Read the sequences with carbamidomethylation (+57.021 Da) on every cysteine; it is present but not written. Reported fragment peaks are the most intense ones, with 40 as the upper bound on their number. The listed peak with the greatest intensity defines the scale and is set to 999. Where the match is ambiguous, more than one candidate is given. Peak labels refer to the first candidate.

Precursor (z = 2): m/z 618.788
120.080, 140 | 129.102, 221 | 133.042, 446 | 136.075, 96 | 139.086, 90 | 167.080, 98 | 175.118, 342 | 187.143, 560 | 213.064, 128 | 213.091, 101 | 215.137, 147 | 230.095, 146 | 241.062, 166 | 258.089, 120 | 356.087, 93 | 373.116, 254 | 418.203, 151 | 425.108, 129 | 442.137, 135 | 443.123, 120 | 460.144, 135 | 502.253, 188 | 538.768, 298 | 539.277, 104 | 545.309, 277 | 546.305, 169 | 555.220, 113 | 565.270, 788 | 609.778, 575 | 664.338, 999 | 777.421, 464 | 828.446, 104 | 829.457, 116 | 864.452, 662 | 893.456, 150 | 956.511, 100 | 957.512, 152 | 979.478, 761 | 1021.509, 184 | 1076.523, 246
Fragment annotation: 175.12 (y1 +R) | 418.20 (y3 +NE) | 565.27 (y4 +F) | 664.34 (y5 +V) | 777.42 (y6 +L) | 864.45 (y7 +S) | 979.48 (y8 +D) | 1076.52 (y9 +P) | 538.77 (y9++) | 258.09 (b2 +CP) | 373.12 (b3 +D) | 460.14 (b4 +S) | 442.14 (b4-H2O) | 555.22 (b5-H2O) | 133.04 (a1) | 230.10 (a2) | 609.78 (p-H2O++) | 120.08 (immonium F)
Peptide call: CPDSLVFNER (0.99)
Calculated monoisotopic mass: 1235.5605 Da
Backbone bonds with an ion: 8 of 9
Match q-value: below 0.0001
Protein match: Chitin-binding domain protein cbd-1 (cbd-1, O45599)
Protein's organism: Caenorhabditis elegans
Observed mass: 1235.561 Da
Stretches of unproven order: N8-E9

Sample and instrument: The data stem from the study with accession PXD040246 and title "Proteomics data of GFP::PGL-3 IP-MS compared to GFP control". The analysed material came from Caenorhabditis elegans. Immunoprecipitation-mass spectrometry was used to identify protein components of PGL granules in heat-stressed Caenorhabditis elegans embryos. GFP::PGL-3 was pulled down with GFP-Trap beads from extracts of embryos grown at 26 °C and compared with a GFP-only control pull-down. Experimental condition: material: embryos; treatment: heat stress (26 °C); extract: GFP-Trap immunoprecipitation. Digestion: trypsin. Instrument and fragmentation method: Orbitrap Exploris 480, HCD.